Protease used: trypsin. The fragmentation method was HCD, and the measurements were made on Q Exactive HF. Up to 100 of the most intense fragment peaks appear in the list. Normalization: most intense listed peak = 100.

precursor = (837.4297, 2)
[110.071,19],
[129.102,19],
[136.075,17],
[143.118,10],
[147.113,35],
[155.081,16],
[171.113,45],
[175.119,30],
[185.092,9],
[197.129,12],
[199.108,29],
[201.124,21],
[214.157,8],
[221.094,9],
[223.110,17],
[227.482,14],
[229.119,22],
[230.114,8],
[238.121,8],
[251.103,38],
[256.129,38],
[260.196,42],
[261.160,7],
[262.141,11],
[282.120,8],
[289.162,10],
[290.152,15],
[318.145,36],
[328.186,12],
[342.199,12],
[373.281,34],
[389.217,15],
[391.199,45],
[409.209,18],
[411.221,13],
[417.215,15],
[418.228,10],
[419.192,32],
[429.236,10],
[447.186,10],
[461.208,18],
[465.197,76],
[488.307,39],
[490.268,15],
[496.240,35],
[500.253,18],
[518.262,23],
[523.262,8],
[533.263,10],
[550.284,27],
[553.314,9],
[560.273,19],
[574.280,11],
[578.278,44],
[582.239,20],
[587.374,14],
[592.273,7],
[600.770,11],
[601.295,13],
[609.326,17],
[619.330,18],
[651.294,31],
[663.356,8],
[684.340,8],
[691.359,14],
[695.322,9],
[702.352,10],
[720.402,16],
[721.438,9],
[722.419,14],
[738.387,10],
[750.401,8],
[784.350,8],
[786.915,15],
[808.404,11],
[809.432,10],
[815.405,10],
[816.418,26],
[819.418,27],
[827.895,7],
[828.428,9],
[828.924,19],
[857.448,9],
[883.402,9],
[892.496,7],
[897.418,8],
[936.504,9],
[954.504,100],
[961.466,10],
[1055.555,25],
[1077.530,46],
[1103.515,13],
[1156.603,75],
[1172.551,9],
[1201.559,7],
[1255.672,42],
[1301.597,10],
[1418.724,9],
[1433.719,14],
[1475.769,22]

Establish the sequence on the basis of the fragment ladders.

Precursor m/z 837.4297 at 2+ works out to 1672.845 Da neutral mass.

Starting from water plus a proton (19.018), the y series reads from the C-terminus:
y1 147.113: +128.095 = K
y2 260.196: +113.083 = L/I
y3 373.281: +113.085 = L/I
y4 488.307: +115.026 = D
y6 720.402: +232.095 = possibly M + T
y7 857.448: +137.046 = H
y8 954.504: +97.056 = P
y9 1055.555: +101.051 = T
y10 1156.603: +101.048 = T
y11 1255.672: +99.069 = V
y12 1418.724: +163.052 = Y
Final y -> MH+: 255.13 = unidentified residues

b series, read from the N-terminus, starting from a proton (1.007):
b2 199.108: +198.101 = possibly P + T
b3 256.129: +57.021 = G
b4 419.192: +163.063 = Y
b5 518.262: +99.070 = V
b? 1301.597: +783.335 = unidentified residues
Beyond the last b ion, up to the whole peptide (MH+, less water): 354.24 = unidentified residues

From these steps alone: <198.101>GYVTTPH<232.095>DLLK. I and L are not distinguished.

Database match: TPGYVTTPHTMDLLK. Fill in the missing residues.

Gap 198.101 -> TP (198.100)
Gap 232.095 -> TM (232.088)
Its calculated mass is 1672.849 Da, and the precursor gives 1672.845.

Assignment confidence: near certain, 99%
Ion assignments:
954.504 y8
1156.603 y10
171.113 a2
391.199 a4
1255.672 y11
260.196 y2
488.307 y4
256.129 b3
318.145 int. PGY
147.113 y1
373.281 y3
419.192 b4
651.294 b12^2
199.108 b2
1055.555 y9
518.262 b5
229.119 int. DL
1475.769 y13
201.124 int. VT
129.102 y1-H2O
828.924 p-NH3^2
110.071 Imm-H
461.208 int. TMDL
500.253 b5-H2O
619.330 y11-H2O^2
136.075 Imm-Y
155.081 int. PG
720.402 y6
490.268 a5
786.915 y14^2
417.215 int. PGYV
601.295 b6-H2O
1301.597 b12
429.236 y7^2
702.352 b7-H2O
738.387 y13^2
828.428 p-H2O^2
936.504 y8-H2O
1418.724 y12
857.448 y7
695.322 int. PHTMDL
221.094 int. GY
238.121 b3-H2O